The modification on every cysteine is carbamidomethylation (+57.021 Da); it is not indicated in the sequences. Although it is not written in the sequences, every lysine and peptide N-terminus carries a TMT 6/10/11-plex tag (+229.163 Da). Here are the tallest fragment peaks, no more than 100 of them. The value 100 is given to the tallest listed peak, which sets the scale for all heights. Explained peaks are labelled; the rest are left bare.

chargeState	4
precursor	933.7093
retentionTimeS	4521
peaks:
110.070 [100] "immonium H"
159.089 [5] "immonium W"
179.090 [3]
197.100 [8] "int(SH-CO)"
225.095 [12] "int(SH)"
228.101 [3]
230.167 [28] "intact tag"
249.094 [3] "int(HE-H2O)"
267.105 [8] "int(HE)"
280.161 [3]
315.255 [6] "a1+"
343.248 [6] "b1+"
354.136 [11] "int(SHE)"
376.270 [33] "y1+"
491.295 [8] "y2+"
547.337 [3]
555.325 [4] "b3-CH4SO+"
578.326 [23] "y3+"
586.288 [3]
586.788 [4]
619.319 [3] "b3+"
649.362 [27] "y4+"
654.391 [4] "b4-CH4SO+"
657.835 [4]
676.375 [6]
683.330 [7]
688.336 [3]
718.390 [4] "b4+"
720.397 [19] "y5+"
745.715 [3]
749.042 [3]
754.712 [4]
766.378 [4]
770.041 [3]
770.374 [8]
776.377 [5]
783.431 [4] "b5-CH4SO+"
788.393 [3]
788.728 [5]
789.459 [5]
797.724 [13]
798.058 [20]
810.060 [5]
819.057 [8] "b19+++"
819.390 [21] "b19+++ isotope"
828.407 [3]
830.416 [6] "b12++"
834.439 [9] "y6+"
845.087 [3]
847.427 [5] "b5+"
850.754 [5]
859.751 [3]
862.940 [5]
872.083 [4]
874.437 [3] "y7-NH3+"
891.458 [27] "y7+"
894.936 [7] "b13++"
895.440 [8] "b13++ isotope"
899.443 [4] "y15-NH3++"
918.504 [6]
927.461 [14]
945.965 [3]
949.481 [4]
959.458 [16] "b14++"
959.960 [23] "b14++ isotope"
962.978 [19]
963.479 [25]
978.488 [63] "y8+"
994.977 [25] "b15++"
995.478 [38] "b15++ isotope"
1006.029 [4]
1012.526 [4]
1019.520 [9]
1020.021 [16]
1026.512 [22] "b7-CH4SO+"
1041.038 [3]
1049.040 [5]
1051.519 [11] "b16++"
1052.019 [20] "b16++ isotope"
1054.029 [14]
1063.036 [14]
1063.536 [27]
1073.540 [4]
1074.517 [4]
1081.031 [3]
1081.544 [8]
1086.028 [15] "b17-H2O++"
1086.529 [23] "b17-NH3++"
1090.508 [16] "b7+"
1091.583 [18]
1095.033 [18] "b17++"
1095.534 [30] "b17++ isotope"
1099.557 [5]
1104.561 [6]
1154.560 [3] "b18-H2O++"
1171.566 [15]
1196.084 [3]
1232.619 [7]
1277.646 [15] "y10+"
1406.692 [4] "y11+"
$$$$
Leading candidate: LM(ox)EVEQDQRITAEEAISHEWISGNAASDK, confident
Monoisotopic mass: 3730.8514 Da
Precursor mass error: -11.6 ppm
Intensity explained: 66%
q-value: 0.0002
Source protein: CaM kinase-like vesicle-associated protein (Camkv, Q3UHL1)
Protein positions: 266-294
Taxon: Mus musculus
Stretches of unproven order: M2-E3, Q6-D7, Q8-A12, W20-I21

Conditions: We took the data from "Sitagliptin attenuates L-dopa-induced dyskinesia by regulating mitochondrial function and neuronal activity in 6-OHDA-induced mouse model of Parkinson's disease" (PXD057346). organism=Mus musculus. Sample details: run type: fraction series; material: striatum; mixed conditions: vehicle + L-dopa and sitagliptin + L-dopa; fraction: fraction 09. Protease for the digest: trypsin. The instrument in this experiment was Orbitrap Exploris 240; ions were fragmented by HCD.